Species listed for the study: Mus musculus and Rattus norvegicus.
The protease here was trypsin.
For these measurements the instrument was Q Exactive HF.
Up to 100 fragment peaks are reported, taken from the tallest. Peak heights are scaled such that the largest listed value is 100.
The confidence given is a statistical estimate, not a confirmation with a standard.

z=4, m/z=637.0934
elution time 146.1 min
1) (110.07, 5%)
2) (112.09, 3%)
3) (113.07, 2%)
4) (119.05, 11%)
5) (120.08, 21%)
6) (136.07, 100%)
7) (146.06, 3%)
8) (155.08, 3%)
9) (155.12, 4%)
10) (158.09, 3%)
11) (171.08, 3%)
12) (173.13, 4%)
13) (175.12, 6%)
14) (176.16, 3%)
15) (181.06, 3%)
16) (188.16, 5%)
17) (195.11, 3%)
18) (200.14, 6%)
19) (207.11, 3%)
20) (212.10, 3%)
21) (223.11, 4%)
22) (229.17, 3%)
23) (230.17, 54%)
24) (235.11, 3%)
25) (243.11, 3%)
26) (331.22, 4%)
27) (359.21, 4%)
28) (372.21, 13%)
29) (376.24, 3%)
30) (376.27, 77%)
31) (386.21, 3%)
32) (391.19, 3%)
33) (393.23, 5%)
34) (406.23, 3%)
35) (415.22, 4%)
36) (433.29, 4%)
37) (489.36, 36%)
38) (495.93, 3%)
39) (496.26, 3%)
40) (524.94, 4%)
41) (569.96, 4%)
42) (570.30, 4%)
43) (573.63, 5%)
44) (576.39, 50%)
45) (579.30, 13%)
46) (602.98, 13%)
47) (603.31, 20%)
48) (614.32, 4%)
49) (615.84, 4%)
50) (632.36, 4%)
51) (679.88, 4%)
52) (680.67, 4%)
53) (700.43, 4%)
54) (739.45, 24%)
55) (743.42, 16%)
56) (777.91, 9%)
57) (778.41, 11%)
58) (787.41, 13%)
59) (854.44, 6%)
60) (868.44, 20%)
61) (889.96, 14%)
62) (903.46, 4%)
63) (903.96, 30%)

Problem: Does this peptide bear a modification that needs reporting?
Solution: Yes. Modification entry: a TMT 6/10/11-plex tag on the N-terminus and a TMT 6/10/11-plex tag on K17.

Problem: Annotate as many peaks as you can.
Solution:
376.27: y1 +K(tmt)
489.36: y2 +L
576.39: y3 +S
739.45: y4 +Y
359.21: b1 +(tmt)-E
743.42: b4 +RID
372.21: b4 2+
415.22: b8 3+
495.93: b10 3+ +LE
524.94: b11 3+ +S
868.44: b12 2+ +Y
579.30: b12 3+
903.96: b13 2+ +A
602.98: b13 3+
777.91: b11-H2O 2+
331.22: a1
207.11: int(YA-CO)
235.11: int(YA)
112.09: imm(R-NH3)
136.07: imm(Y)
230.17: intact tag
496.26: b10 3+ isotope
603.31: b13 3+ isotope
778.41: b11-H2O 2+ isotope

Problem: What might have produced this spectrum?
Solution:
- (tmt)-ERIDTRNELESYAYSLK(tmt) [confident]

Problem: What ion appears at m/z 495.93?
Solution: m/z 495.93 represents b10 3+, namely the first 10 residues (ERIDTRNELE), charge 3+.